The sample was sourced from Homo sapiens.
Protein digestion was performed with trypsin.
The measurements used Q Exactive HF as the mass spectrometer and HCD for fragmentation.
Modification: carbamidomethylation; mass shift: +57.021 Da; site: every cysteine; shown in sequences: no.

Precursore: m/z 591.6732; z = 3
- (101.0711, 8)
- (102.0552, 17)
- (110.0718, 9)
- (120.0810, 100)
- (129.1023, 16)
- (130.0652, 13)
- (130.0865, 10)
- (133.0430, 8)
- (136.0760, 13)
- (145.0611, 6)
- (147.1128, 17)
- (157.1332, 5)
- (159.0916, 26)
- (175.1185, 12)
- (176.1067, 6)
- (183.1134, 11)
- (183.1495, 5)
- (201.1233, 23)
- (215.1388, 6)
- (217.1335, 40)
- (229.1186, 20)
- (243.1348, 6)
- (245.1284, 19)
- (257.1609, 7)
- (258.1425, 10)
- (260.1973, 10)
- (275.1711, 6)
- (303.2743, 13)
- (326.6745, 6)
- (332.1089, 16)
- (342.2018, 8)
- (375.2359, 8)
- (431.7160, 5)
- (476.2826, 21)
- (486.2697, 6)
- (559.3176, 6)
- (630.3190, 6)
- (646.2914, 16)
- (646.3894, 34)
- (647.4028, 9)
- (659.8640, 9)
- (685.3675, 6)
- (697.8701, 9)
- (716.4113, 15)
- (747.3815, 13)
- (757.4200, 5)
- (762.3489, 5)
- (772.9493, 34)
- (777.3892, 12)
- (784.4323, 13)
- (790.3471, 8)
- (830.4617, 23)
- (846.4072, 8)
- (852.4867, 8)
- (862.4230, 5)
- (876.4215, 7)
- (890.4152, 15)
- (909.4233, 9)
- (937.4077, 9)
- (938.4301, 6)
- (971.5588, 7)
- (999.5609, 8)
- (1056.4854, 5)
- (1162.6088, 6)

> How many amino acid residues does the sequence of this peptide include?
It has 16 residues.

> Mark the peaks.
- 175.1185: y1 +R
- 375.2359: y3 +SL
- 476.2826: y4 +T
- 646.3894: y6 +GL
- 1162.6088: y11
- 659.8640: y12++ +R
- 716.4113: y13++ +I
- 772.9493: y14++ +L
- 830.4617: y15++ +D
- 229.1186: b2 +LD
- 342.2018: b3 +L
- 852.4867: b8
- 999.5609: b9 +F
- 757.4200: y7-NH3
- 201.1233: a2
- 145.0611: internal-GS
- 215.1388: internal-LT
- 101.0711: Q immonium
- 120.0810: F immonium

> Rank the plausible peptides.
LDLIRPGSFQGLTSLR
Confidence: 99%